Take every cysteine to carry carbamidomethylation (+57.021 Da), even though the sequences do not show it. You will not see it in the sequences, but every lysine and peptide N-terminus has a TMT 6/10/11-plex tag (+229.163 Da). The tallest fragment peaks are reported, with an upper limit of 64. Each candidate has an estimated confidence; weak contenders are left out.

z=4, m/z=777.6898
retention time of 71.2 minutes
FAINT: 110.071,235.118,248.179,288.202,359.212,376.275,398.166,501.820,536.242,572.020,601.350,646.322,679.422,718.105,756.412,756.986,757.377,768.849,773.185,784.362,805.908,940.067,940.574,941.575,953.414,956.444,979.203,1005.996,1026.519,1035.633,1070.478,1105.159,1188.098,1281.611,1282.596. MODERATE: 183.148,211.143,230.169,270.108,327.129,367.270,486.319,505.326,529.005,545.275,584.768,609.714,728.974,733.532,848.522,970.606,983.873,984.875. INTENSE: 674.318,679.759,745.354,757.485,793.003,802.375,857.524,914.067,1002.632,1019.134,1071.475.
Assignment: EGEEAGPGDPLLEAGPKPGDKK
Conf.: almost certain, 99%
Monoisotopic mass: 3106.7322 Da | Mass error: -0.7 ppm | Explained intensity: 83% | Bonds covered: 17 of 21 | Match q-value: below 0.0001 | Protein match: Hsp90 co-chaperone Cdc37 (CDC37, A0ABI8AJE7) | Organism: Felis catus | Measured neutral mass: 3106.730 Da | Residues whose order the peaks leave open: G2-E3, P16-K17, P18-D20
Matched peaks: b9 = 1071.475 | b6 = 802.375 | y10 2+ = 857.524 | y8 2+ = 757.485 | y11 2+ = 914.067 | y13 3+ = 679.759 | y9 2+ = 793.003 | y13 2+ = 1019.134 | b5 = 745.354 | b4 = 674.318 | y5 = 1002.632 | intact tag = 230.169 | y11 3+ = 609.714 | y7 2+ = 728.974 | int. PGD = 270.108 | int. GPGD = 327.129 | y2 = 733.532 | y9 3+ = 529.005 | y2 2+ = 367.270 | y12 2+ = 970.606 | b3 = 545.275 | y8 3+ = 505.326 | y10-H2O 2+ = 848.522 | y7 3+ = 486.319 | int. PL = 211.143 | int. PL-CO = 183.148 | b11 = 1281.611 | precursor-H2O 4+ = 773.185 | b6-H2O = 784.362 | b8 = 956.444 | y5 2+ = 501.820 | y10 3+ = 572.020 | y1 = 376.275 | b1 = 359.212 | a4 = 646.322 | b20 2+ = 1188.098 | y15 2+ = 1105.159 | y14 3+ = 718.105

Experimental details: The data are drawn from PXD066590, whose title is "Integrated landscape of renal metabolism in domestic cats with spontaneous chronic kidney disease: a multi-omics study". Sample: Felis catus. Sample conditions: material: kidney cortex. Proteins were proteolysed with trypsin. Note that the instrument was Orbitrap Fusion Lumos.